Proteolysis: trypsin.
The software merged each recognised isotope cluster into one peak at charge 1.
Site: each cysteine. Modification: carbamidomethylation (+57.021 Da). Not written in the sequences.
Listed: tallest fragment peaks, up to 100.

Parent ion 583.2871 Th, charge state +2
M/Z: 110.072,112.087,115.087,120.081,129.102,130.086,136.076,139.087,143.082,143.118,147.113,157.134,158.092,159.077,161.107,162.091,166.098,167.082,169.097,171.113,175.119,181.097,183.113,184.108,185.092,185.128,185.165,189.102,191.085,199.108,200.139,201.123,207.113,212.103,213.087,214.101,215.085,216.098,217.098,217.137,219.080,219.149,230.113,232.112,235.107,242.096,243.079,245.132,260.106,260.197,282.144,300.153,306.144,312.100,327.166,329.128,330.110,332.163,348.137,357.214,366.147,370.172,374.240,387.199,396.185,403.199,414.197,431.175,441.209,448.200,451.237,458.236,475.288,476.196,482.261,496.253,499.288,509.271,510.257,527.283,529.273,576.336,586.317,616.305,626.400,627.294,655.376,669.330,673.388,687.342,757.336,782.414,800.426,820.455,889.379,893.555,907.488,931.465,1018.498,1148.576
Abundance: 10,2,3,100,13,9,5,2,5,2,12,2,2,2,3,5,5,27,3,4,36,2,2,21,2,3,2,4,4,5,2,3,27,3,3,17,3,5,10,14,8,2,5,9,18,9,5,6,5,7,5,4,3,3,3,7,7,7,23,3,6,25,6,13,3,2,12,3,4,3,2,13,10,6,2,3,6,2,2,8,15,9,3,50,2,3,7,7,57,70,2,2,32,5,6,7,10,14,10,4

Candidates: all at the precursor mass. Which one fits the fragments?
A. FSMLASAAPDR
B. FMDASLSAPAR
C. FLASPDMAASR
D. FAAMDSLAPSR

A: FSMLASAAPDR.

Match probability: 99%
Fragment ions:
112.087,imm. R-NH3
115.087,int(AA-CO)
120.081,imm. F
143.082,int(AA)
157.134,int(LA-CO)
158.092,y1-NH3
159.077,int(AS)
169.097,int(AP)
175.119,y1
185.092,int(PD-CO)
185.128,int(LA)
191.085,int(SM-CO)
207.113,a2
212.103,int(ASA-H2O)
213.087,int(PD)
217.098,b2-H2O
217.137,int(ML-CO)
219.080,int(SM)
230.113,int(ASA)
235.107,b2
245.132,int(ML)
327.166,int(SAAP)
332.163,int(SML)
348.137,b3-H2O
366.147,b3
370.172,y3-NH3
387.199,y3
403.199,int(SMLA)
441.209,y4-NH3
458.236,y4
529.273,y5
616.305,y6
669.330,y7-H2O
687.342,y7
782.414,y8-H2O
800.426,y8
931.465,y9
1018.498,y10